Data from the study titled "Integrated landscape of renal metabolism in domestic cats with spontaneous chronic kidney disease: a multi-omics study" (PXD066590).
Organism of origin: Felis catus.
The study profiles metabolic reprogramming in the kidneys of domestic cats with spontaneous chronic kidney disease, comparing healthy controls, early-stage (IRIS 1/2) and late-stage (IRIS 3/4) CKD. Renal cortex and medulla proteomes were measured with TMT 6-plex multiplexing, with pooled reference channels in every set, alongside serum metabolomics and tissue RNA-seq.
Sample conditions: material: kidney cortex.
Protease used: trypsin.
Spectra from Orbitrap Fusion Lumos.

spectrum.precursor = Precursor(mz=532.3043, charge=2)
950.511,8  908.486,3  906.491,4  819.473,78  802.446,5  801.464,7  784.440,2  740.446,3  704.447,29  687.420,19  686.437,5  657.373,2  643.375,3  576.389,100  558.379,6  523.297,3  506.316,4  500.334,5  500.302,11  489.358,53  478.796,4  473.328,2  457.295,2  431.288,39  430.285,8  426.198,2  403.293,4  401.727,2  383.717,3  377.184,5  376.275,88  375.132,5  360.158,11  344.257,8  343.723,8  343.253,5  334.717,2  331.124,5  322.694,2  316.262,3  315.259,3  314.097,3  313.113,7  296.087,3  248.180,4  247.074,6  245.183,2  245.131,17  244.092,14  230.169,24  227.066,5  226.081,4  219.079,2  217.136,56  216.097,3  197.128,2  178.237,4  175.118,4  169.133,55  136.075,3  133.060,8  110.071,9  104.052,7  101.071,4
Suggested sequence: LMDQSLK(+229.16) [near certain]
PTMs: a TMT 6/10/11-plex tag on K7 | Formula: C43[13C]4H83N10[15N]O14S | Calculated mass: 1062.5946 Da | Precursor error: -0.5 ppm | Intensity explained: 71% | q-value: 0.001 | Taxon: Felis catus | Residues the ladder does not order: none
Marked peaks:
- 101.071: Q immonium
- 104.052: M immonium
- 216.097: int(QS)
- 217.136: a2
- 219.079: int(MD-CO)
- 230.169: cleaved tag
- 244.092: int(DQ)
- 245.131: b2
- 247.074: int(MD)
- 313.113: int(DQS-H2O)
- 331.124: int(DQS)
- 343.723: y4-H2O(2+)
- 360.158: b3
- 375.132: int(MDQ)
- 376.275: y1
- 401.727: y5-NH3(2+)
- 489.358: y2
- 523.297: p-H2O(2+)
- 558.379: y3-H2O
- 576.389: y3
- 686.437: y4-H2O
- 687.420: y4-NH3
- 704.447: y4
- 801.464: y5-H2O
- 802.446: y5-NH3
- 819.473: y5
- 950.511: y6